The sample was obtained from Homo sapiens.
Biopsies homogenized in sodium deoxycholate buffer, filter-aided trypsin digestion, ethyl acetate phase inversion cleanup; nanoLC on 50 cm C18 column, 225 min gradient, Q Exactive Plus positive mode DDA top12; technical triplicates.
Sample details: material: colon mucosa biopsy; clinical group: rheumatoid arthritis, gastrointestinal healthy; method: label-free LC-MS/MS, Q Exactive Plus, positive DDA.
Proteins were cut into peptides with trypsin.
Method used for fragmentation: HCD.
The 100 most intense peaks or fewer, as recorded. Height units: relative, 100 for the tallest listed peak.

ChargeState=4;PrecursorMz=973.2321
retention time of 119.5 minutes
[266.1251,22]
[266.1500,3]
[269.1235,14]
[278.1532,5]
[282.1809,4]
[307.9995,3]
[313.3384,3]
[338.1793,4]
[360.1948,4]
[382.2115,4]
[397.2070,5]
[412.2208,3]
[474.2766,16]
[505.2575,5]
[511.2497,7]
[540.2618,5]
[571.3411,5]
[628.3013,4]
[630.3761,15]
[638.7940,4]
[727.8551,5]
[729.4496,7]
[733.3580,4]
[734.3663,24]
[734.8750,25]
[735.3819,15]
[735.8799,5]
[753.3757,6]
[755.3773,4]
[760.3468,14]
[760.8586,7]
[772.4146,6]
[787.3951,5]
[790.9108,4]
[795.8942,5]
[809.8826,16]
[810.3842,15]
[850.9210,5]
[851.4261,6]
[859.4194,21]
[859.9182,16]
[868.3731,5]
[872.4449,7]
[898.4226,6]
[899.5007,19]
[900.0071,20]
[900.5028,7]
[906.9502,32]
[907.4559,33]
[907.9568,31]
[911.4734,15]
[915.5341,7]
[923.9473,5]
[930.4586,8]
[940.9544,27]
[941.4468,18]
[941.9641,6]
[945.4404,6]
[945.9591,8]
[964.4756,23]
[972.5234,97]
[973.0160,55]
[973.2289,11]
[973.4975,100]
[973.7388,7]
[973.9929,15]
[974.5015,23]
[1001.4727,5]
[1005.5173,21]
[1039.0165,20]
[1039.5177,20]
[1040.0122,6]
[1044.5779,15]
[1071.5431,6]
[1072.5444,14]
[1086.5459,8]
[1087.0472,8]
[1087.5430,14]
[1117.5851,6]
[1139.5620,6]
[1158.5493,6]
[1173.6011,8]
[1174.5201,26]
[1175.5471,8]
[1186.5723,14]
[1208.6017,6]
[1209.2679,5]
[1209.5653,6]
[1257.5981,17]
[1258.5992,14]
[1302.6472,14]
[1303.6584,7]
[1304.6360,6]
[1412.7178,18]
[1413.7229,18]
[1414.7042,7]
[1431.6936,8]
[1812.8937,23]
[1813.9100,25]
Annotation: 266.1251 -> b2, 269.1235 -> internal PGN, 278.1532 -> y2, 360.1948 -> y3-NH3, 382.2115 -> internal PGNL, 474.2766 -> y4, 505.2575 -> b5-H2O, 511.2497 -> internal PGNLE, 540.2618 -> b15+++, 630.3761 -> y5, 729.4496 -> y6, 760.3468 -> b14++, 809.8826 -> b15++, 810.3842 -> b15++ isotope, 859.4194 -> b16++, 859.9182 -> b16++ isotope, 868.3731 -> b8, 898.4226 -> y15-NH3++, 906.9502 -> y15++, 907.4559 -> y15++ isotope, 907.9568 -> y15++ 2nd isotope, 915.5341 -> y7, 940.9544 -> b17++, 1039.0165 -> b19++, 1039.5177 -> b19++ isotope, 1040.0122 -> b19++ 2nd isotope, 1044.5779 -> y8, 1086.5459 -> y18++, 1087.0472 -> y18++ isotope, 1087.5430 -> b20++, 1173.6011 -> y9, 1208.6017 -> y32+++, 1302.6472 -> y10, 1303.6584 -> y10 isotope, 1431.6936 -> y11, 1812.8937 -> y15, 1813.9100 -> y15 isotope
Best candidate: HQGTVTEDKNNASHVVYPVPGNLEEEEWVRPVMK via the M+1 peak
Est. probability: 90%
PTMs: none | Elemental formula: C170H262N48O55S | Calculated monoisotopic mass: 3887.8901 Da | Cleavages seen: 17 of 33 | Protein: SWI/SNF complex subunit SMARCC2 (SMARCC2, Q8TAQ2)